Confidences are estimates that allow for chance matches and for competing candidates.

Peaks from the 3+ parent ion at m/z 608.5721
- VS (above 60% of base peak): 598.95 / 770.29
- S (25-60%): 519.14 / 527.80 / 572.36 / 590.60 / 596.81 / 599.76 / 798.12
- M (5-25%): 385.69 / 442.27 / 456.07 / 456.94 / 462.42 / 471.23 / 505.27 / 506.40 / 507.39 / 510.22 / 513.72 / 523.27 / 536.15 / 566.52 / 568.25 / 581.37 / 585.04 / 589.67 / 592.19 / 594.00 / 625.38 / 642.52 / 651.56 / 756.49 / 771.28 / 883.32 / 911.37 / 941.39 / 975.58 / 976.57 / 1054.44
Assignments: none
Sequence: no confident match

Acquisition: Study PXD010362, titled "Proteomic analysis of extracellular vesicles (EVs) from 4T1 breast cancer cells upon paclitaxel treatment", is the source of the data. Sample species: Mus musculus. Experimental condition: strain: 4T1; material: extracellular vesicles; treatment: paclitaxel; time: 72 h; medium: EV-depleted medium with 5% FBS. The instrument was LTQ Orbitrap Elite. Fragment masses are of low resolution, good to about 0.5 m/z.